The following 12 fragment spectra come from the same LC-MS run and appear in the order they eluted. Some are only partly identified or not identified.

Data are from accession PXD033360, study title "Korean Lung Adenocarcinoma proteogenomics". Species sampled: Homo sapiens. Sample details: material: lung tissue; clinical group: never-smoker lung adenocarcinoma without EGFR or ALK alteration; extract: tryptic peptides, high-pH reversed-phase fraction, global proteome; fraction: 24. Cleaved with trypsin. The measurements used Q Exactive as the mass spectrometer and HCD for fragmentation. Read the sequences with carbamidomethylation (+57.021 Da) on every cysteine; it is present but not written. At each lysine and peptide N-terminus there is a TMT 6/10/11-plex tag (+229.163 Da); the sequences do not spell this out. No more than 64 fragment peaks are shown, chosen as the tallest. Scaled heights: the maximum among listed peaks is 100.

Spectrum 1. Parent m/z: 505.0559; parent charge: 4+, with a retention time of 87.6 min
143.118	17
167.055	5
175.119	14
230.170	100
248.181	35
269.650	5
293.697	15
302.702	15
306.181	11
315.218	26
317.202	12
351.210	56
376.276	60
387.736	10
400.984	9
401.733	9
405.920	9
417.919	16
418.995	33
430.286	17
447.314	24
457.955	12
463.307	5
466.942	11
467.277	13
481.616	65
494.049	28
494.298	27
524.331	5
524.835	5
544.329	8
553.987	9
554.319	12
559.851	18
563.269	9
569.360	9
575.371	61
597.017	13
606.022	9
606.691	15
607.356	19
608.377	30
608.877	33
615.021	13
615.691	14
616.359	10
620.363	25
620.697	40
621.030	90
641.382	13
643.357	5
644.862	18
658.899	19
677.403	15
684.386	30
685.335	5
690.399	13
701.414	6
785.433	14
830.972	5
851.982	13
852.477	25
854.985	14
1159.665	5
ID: SIRDTPAKN[+0.9840]AQK [0.98]
Chemical formula: C79[13C]12H156N21[15N]3O26 | Calculated monoisotopic mass: 2016.1936 Da | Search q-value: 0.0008
Fragment ions: whole tag = 230.170; b3^2 = 293.697; b1 = 317.202; b4^2 = 351.210; y1 = 376.276; b5^2 = 401.733; y7^3 = 405.920; b2 = 430.286; b9^3 = 481.616; y5^2 = 524.331; y5^2 13C = 524.835; int AKN[+0.9840] = 544.329; y6^2 = 559.851; b3-NH3 = 569.360; y3 = 575.371; y7^2 = 608.377; y7^2 13C = 608.877; int PAKN[+0.9840] = 641.382; y8^2 = 658.899; b4-NH3 = 684.386; y4 = 690.399; b4 = 701.414; b5-NH3 = 785.433

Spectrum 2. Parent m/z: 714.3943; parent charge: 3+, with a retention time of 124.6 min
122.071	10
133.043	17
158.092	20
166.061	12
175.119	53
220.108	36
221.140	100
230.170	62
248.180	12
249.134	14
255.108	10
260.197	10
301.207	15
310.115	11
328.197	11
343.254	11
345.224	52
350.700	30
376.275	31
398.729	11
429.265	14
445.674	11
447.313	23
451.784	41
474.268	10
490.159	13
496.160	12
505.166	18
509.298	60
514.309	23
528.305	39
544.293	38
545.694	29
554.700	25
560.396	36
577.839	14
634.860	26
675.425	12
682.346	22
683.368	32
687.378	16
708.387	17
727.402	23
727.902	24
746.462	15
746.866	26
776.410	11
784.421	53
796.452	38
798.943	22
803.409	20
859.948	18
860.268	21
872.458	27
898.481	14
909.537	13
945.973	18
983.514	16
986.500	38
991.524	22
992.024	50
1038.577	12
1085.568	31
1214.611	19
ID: AQDRLIEVNGQNVEGLR as its M+1 isotope [0.99]
Chemical formula: C87[13C]4H155N28[15N]O30 | Calculated monoisotopic mass: 2139.1599 Da | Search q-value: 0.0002
Fragment ions: y1-NH3 = 158.092; y1 = 175.119; whole tag = 230.170; b1 = 301.207; y3-NH3 = 328.197; y3 = 345.224; b4^2 = 350.700; b5-NH3^2 = 398.729; b2 = 429.265; y4 = 474.268; b7^2 = 528.305; b3 = 544.293; b8^2 = 577.839; b9^2 = 634.860; b4-NH3 = 683.368; y6 = 687.378; precursor-NH3^3 = 708.387; b11^2 = 727.402; b11^2 13C = 727.902; b12^2 = 784.421; b5-NH3 = 796.452; y14^2 = 798.943; y8 = 872.458; b14^2 = 898.481; b6-NH3 = 909.537; y9 = 986.500; b7-NH3 = 1038.577; y10 = 1085.568; y11 = 1214.611

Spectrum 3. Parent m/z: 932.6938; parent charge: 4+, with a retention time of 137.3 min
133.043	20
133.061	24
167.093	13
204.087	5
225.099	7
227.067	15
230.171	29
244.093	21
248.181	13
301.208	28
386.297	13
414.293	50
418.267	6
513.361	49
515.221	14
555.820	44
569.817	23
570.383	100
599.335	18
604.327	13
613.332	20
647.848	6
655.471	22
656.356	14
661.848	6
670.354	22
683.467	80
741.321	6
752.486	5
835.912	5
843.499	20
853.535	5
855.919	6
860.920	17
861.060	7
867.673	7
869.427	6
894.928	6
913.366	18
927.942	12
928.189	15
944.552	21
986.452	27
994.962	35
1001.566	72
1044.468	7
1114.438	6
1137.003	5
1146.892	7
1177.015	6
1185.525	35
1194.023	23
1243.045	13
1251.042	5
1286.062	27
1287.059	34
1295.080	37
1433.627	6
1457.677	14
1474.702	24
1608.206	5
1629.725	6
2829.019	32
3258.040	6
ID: ALVGICTGHSNPGEDARDGDAEEVRELGTVEEN as its M+2 isotope [0.90]
Chemical formula: C149[13C]4H246N45[15N]O60S | Calculated monoisotopic mass: 3724.7438 Da | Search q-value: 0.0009
Fragment ions: C(cam) immonium = 133.043; y1 = 133.061; int HS = 225.099; whole tag = 230.171; y2-H2O = 244.093; b1 = 301.208; a2 = 386.297; b2 = 414.293; b3 = 513.361; b9^2 = 569.817; b4 = 570.383; b10-H2O^2 = 604.327; b10^2 = 613.332; a5 = 655.471; b11^2 = 670.354; b5 = 683.467; b6 = 843.499; b15-NH3^2 = 860.920; b23^3 = 861.060; b15^2 = 869.427; precursor-NH3^4 = 927.942; precursor-NH3^4 13C = 928.189; b7 = 944.552; y18-NH3^2 = 986.452; y18^2 = 994.962; b8 = 1001.566; y21-NH3^2 = 1137.003; y22-NH3^2 = 1185.525; y24-NH3^2 = 1286.062; y27-NH3^2 = 1433.627; y13-NH3 = 1457.677; y13 = 1474.702; y15-NH3 = 1629.725

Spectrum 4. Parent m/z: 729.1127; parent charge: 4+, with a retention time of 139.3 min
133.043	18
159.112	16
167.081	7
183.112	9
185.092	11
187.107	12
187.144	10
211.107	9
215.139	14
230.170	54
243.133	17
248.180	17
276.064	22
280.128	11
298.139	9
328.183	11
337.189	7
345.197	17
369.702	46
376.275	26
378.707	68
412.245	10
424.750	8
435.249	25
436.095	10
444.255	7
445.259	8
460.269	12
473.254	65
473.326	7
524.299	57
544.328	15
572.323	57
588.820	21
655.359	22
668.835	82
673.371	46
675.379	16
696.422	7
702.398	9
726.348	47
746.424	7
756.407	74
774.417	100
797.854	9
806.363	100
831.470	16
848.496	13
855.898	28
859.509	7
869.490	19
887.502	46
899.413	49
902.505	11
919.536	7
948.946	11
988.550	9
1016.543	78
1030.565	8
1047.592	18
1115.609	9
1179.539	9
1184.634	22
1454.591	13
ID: DQVTTLEVSVCDCEGAAGVCRK as its M+1 isotope [0.99]
Chemical formula: C113[13C]8H204N32[15N]2O42S3 | Calculated monoisotopic mass: 2911.4244 Da | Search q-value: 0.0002
Fragment ions: C(cam) immonium = 133.043; int VS-CO = 159.112; int VS = 187.107; int TL-CO = 187.144; int TL = 215.139; whole tag = 230.170; int LE = 243.133; int CD = 276.064; b1 = 345.197; y1 = 376.275; y5^2 = 424.750; int CDC = 436.095; a2 = 445.259; y6^2 = 460.269; b2 = 473.254; y8^2 = 524.299; a3 = 544.328; b3 = 572.323; y9^2 = 588.820; b4-H2O = 655.359; y10^2 = 668.835; b4 = 673.371; y3-NH3 = 675.379; y11^2 = 726.348; a5 = 746.424; b5-H2O = 756.407; b5 = 774.417; y12-NH3^2 = 797.854; y12^2 = 806.363; y5-NH3 = 831.470; y5 = 848.496; y13^2 = 855.898; a6 = 859.509; b6-H2O = 869.490; b6 = 887.502; y14^2 = 899.413; y6-NH3 = 902.505; y6 = 919.536; y15^2 = 948.946; a7 = 988.550; b7 = 1016.543; y8-NH3 = 1030.565; y8 = 1047.592; b8 = 1115.609; b9-H2O = 1184.634

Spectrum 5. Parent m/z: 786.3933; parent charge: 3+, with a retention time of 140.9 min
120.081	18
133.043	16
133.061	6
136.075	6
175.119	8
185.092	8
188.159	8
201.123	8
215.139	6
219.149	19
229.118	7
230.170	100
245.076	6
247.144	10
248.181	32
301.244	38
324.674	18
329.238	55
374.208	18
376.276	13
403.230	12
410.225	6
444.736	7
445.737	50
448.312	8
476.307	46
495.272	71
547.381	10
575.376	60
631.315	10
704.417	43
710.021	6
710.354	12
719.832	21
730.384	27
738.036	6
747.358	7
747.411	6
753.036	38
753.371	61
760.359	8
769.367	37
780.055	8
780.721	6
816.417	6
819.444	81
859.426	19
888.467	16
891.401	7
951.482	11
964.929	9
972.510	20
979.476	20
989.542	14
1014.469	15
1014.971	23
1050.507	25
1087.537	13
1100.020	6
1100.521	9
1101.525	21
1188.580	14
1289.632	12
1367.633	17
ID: VFVEDCATTDLESTRREV as its M+1 isotope [0.99]
Chemical formula: C96[13C]4H163N26[15N]O36S | Calculated monoisotopic mass: 2355.1579 Da | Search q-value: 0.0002
Fragment ions: F immonium = 120.081; C(cam) immonium = 133.043; int FV-CO = 219.149; y2-H2O = 229.118; whole tag = 230.170; int ED = 245.076; int FV = 247.144; a1 = 301.244; b1 = 329.238; y6^2 = 374.208; y3 = 403.230; a2 = 448.312; b2 = 476.307; y8^2 = 495.272; a3 = 547.381; b3 = 575.376; b4 = 704.417; y6-NH3 = 730.384; y6 = 747.411; y13-H2O^2 = 760.359; y13^2 = 769.367; precursor-H2O^3 = 780.055; b5 = 819.444; y7-NH3 = 859.426; y15^2 = 891.401; a6 = 951.482; y8-NH3 = 972.510; b6 = 979.476; y8 = 989.542; y17^2 = 1014.469; y17^2 13C = 1014.971; b7 = 1050.507; y9-NH3 = 1087.537; y10-NH3 = 1188.580; y11-NH3 = 1289.632; b10 = 1367.633

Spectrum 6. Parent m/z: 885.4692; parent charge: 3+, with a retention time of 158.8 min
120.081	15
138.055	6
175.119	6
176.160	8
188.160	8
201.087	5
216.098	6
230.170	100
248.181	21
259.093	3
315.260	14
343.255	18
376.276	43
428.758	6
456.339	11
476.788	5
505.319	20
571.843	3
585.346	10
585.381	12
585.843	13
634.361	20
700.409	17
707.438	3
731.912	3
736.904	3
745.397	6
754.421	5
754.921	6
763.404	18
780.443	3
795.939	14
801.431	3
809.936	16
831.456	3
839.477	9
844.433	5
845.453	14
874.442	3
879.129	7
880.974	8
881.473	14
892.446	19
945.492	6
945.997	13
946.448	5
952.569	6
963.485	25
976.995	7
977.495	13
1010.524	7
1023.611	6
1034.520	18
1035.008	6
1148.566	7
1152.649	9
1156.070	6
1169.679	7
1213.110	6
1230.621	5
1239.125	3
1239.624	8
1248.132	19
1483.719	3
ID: LLEDRLAEFSSQAAEEEEK as its M+2 isotope [0.99]
Chemical formula: C109[13C]8H188N26[15N]2O41 | Calculated monoisotopic mass: 2651.3696 Da | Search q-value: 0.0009
Fragment ions: F immonium = 120.081; int AE = 201.087; int SQ = 216.098; whole tag = 230.170; int EE = 259.093; a1 = 315.260; b1 = 343.255; y1 = 376.276; b5^2 = 428.758; b2 = 456.339; b6-NH3^2 = 476.788; y2 = 505.319; b8^2 = 585.346; b3 = 585.381; b8^2 13C = 585.843; y3 = 634.361; b4 = 700.409; b11-H2O^2 = 736.904; y4-H2O = 745.397; y4 = 763.404; b12-NH3^2 = 801.431; b12^2 = 809.936; b5-NH3 = 839.477; b13^2 = 845.453; y5-H2O = 874.442; precursor-NH3^3 = 879.129; b14^2 = 880.974; b14^2 13C = 881.473; y5 = 892.446; b15^2 = 945.492; b15^2 13C = 945.997; b6-NH3 = 952.569; y6 = 963.485; y15^2 = 976.995; y15^2 13C = 977.495; b7-NH3 = 1023.611; y7 = 1034.520; b8-NH3 = 1152.649; b8 = 1169.679; y11 = 1483.719

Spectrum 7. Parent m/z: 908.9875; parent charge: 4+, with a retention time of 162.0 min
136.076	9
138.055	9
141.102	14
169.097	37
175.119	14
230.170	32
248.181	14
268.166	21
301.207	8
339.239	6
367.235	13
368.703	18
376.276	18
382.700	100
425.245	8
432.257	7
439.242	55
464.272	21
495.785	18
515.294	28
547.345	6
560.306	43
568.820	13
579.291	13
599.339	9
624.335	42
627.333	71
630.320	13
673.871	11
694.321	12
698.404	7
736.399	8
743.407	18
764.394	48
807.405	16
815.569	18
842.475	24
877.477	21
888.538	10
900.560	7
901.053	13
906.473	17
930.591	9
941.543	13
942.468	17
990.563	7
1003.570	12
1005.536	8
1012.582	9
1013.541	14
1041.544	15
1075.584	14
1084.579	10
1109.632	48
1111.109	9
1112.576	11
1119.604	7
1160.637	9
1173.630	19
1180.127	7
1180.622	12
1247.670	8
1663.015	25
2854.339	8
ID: AYYHLLEQVAPKGDEEGVPAVVIDM[+15.9949]SGLR as its M+2 isotope [0.99]
Chemical formula: C157[13C]8H262N38[15N]2O49S | Calculated monoisotopic mass: 3629.9169 Da | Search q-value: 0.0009
Fragment ions: Y immonium = 136.076; int AP-CO = 141.102; int AP = 169.097; y1 = 175.119; whole tag = 230.170; int VAP = 268.166; b1 = 301.207; int VPAV = 367.235; b4^2 = 382.700; y4 = 432.257; b5^2 = 439.242; b2 = 464.272; b6^2 = 495.785; y5-CH4SO = 515.294; b7^2 = 560.306; y5 = 579.291; a3 = 599.339; b8^2 = 624.335; b3 = 627.333; y6-CH4SO = 630.320; b9^2 = 673.871; y6 = 694.321; a4 = 736.399; y7-CH4SO = 743.407; b4 = 764.394; y7 = 807.405; y8-CH4SO = 842.475; b5 = 877.477; y8 = 906.473; y9-CH4SO = 941.543; b6 = 990.563; y9 = 1005.536; y10-CH4SO = 1012.582; y11-CH4SO = 1109.632; b7 = 1119.604; y11 = 1173.630; b17^2 = 1180.127; b17^2 13C = 1180.622; b8 = 1247.670

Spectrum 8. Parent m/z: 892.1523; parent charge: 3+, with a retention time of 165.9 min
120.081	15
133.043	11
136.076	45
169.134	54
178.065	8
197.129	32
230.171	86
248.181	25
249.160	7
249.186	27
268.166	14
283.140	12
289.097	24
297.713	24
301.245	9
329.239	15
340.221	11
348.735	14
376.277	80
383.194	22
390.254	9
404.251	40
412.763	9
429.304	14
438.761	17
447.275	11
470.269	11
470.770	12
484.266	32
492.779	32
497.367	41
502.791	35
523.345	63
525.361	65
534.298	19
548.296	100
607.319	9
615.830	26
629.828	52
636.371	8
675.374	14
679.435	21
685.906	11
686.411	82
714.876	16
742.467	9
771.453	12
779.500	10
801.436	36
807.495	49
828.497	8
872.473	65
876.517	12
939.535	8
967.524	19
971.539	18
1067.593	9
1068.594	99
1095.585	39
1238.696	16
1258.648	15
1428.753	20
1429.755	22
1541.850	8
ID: VMLP[+15.9949]GQCQYLGLPVADYFK as its M+1 isotope [0.50] / VM[+15.9949]LPGQCQYLGLPVADYFK as its M+1 isotope [0.40]
Fragment ions (first sequence): F immonium = 120.081; C(cam) immonium = 133.043; Y immonium = 136.076; whole tag = 230.171; int GLP = 268.166; a1 = 301.245; b1 = 329.239; y1 = 376.277; int PVAD = 383.194; y2 = 523.345; b4 = 686.411; y4 = 801.436; y5 = 872.473; y6 = 971.539; y7 = 1068.594; y9 = 1238.696

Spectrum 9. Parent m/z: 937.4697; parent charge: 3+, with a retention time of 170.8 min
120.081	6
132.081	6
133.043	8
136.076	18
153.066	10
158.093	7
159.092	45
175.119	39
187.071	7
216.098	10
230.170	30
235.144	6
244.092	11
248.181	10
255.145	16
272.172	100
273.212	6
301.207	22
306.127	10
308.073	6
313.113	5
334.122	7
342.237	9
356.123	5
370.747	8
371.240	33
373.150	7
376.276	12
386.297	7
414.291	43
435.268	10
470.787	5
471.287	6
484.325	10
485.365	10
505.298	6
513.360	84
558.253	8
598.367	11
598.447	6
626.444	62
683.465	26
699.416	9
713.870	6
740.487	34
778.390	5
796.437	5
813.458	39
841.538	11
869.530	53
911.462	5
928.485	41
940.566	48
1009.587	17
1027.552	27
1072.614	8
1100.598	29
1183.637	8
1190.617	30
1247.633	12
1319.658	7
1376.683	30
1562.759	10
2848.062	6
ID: ALVIGGEACM[+15.9949]WGEYVDNTNLVPR as its M+1 isotope [0.99]
Chemical formula: C120[13C]4H194N31[15N]O38S2 | Calculated monoisotopic mass: 2808.3778 Da | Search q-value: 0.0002
Fragment ions: C(cam) immonium = 133.043; Y immonium = 136.076; y1-NH3 = 158.093; W immonium = 159.092; y1 = 175.119; int GE = 187.071; int NT = 216.098; whole tag = 230.170; int GGE = 244.092; y2-NH3 = 255.145; y2 = 272.172; a1 = 273.212; b1 = 301.207; int M[+15.9949]W-CO = 306.127; int CM[+15.9949] = 308.073; int M[+15.9949]W = 334.122; y3 = 371.240; int WGE = 373.150; a2 = 386.297; b2 = 414.291; y4 = 484.325; a3 = 485.365; b3 = 513.360; y5 = 598.367; a4 = 598.447; b4 = 626.444; b5 = 683.465; y6 = 699.416; b6 = 740.487; y7-NH3 = 796.437; y7 = 813.458; a7 = 841.538; b7 = 869.530; y8-NH3 = 911.462; y8 = 928.485; b8 = 940.566; y9 = 1027.552; b9 = 1100.598; b10-CH4SO = 1183.637; y10 = 1190.617; b10 = 1247.633; y11 = 1319.658; y12 = 1376.683; y13 = 1562.759

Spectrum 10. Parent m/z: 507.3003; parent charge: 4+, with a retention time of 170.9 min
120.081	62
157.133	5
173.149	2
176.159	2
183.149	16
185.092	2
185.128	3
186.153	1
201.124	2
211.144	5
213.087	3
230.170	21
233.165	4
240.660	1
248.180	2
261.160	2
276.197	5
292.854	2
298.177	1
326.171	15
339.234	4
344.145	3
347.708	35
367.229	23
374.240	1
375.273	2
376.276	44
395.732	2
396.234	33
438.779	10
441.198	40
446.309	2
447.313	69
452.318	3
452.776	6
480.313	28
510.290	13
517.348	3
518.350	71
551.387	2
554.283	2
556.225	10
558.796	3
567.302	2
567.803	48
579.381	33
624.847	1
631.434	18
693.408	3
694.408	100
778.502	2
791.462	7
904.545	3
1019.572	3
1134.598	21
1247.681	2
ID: HLVDPIDDLFLAAK as its M+1 isotope [0.99]
Chemical formula: C89[13C]8H155N19[15N]2O25 | Calculated monoisotopic mass: 2024.1712 Da | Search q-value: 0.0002
Fragment ions: F immonium = 120.081; int LA-CO = 157.133; int PI-CO = 183.149; int DP-CO = 185.092; int LA = 185.128; int PI = 211.144; int DP = 213.087; whole tag = 230.170; int LF-CO = 233.165; b2^2 = 240.660; int LF = 261.160; int DPI = 326.171; a1 = 339.234; int IDD = 344.145; b4^2 = 347.708; b1 = 367.229; y1 = 376.276; b5^2 = 396.234; int DPID = 441.198; y2 = 447.313; a2 = 452.318; b6^2 = 452.776; b2 = 480.313; b7^2 = 510.290; y3 = 518.350; a3 = 551.387; int PIDDL = 554.283; b8-H2O^2 = 558.796; b8^2 = 567.803; b3 = 579.381; y4 = 631.434; b4 = 694.408; y5 = 778.502; b5 = 791.462; b6 = 904.545; b7 = 1019.572; b8 = 1134.598; b9 = 1247.681

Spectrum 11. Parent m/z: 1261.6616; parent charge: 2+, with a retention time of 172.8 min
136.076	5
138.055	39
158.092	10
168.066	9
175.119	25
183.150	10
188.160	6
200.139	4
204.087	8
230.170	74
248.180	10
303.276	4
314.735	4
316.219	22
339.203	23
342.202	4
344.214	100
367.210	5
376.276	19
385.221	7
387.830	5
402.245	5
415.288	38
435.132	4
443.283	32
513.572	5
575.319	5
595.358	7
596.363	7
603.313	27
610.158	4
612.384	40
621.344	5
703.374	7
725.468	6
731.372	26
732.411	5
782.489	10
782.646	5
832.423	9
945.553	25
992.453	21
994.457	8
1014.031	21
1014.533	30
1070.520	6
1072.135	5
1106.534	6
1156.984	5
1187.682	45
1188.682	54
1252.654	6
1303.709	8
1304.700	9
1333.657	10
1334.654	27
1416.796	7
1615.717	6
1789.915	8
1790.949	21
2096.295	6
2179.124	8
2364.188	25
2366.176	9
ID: NVCQTCLLDLEYGLPIQVR as its M+2 isotope [0.99]
Chemical formula: C107[13C]4H183N28[15N]O33S2 | Calculated monoisotopic mass: 2519.3079 Da | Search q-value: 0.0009
Fragment ions: Y immonium = 136.076; y1-NH3 = 158.092; y1 = 175.119; whole tag = 230.170; a1 = 316.219; int PIQ = 339.203; int LLD = 342.202; b1 = 344.214; y3-NH3 = 385.221; y3 = 402.245; a2 = 415.288; b2 = 443.283; a3 = 575.319; y5-NH3 = 595.358; y5-NH3 13C = 596.363; b3 = 603.313; y5 = 612.384; a4 = 703.374; y6 = 725.468; b4 = 731.372; y7 = 782.489; b5 = 832.423; y8 = 945.553; b6 = 992.453; y10 = 1187.682; y10 13C = 1188.682; b9 = 1333.657; b9 13C = 1334.654

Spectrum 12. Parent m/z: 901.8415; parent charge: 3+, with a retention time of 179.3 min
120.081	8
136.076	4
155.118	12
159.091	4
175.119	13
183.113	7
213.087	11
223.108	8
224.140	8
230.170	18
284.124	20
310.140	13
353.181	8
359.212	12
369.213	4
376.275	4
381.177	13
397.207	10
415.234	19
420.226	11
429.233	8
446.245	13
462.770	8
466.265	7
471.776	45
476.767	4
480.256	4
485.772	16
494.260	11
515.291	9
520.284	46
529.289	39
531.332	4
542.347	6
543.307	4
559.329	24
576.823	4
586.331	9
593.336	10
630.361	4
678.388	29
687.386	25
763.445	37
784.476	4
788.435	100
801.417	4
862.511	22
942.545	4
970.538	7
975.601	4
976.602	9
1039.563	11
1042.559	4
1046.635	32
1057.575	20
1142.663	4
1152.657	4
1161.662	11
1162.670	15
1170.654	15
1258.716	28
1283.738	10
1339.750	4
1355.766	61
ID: ESLQM[+15.9949]SLSLLPPDALVGLITFGR as its M+1 isotope [0.99]
Chemical formula: C119[13C]4H205N28[15N]O36S | Calculated monoisotopic mass: 2701.4927 Da | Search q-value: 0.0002
Fragment ions: F immonium = 120.081; y1 = 175.119; whole tag = 230.170; int PDA = 284.124; int PPD = 310.140; b1 = 359.212; int PPDA = 381.177; int PDAL = 397.207; b2 = 446.245; y4 = 480.256; int PPDAL = 494.260; a3 = 531.332; b3 = 559.329; y5 = 593.336; y13^2 = 678.388; b4 = 687.386; y7 = 763.445; y8 = 862.511; b7-CH4SO = 970.538; y9 = 975.601; y9 13C = 976.602; y10 = 1046.635; b8-CH4SO = 1057.575; y11 = 1161.662; y11 13C = 1162.670; b9-CH4SO = 1170.654; y12 = 1258.716; b10-CH4SO = 1283.738; y13 = 1355.766